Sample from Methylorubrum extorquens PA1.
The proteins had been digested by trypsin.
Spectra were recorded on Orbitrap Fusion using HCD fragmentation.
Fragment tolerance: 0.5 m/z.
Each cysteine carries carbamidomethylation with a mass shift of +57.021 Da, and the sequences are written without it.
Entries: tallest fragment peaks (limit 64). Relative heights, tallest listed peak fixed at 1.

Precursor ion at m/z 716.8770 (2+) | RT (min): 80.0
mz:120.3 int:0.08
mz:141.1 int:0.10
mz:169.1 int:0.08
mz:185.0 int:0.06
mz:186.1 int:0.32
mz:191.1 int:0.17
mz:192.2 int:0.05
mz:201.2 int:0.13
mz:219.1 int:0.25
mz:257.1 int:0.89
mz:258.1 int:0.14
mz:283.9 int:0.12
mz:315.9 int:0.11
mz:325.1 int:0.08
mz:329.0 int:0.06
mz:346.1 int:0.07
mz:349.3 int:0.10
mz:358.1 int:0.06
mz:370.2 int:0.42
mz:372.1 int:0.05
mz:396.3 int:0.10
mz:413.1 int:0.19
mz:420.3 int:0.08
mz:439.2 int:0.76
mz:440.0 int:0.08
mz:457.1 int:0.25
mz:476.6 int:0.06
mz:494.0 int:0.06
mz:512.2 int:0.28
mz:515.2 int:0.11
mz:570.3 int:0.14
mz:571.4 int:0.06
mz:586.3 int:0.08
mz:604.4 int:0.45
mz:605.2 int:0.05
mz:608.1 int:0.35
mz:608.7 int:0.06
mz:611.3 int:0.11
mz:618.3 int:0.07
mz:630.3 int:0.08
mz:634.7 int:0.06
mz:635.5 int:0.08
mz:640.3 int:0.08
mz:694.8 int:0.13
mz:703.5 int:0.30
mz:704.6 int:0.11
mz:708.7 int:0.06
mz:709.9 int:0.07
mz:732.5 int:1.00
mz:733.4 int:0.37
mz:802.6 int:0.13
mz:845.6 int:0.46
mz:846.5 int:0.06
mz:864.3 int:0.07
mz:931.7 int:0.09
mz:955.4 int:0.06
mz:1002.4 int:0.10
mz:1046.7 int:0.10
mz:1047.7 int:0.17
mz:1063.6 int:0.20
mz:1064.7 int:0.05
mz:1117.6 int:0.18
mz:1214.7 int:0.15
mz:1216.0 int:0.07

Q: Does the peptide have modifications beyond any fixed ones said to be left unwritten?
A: Nope.

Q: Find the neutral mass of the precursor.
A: 1431.739 Da, the result of (m/z minus 1.00728) times 2.

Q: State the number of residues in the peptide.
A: Number of residues: 14.

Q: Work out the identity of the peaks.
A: 349.3: y3 +SSR | 420.3: y4 +A | 604.4: y6 +AL | 703.5: y7 +V | 802.6: y8 +V | 931.7: y9 +E | 1046.7: y10 +D | 1117.6: y11 +A | 1214.7: y12 +P | 608.1: y12++ | 219.1: b2 +AF | 586.3: y6-H2O | 201.2: b2-H2O | 191.1: a2 | 704.6: y7 M+1

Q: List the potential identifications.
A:
1. AFPADEVVALASSR | 99%

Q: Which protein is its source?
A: Aspartate-semialdehyde dehydrogenase (asd, A0AAX3W9M7), residues 26 to 39; number of other genes with the same peptide: 1.

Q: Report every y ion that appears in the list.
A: y3, y4, y6, y7, y8, y9, y10, y11 and y12.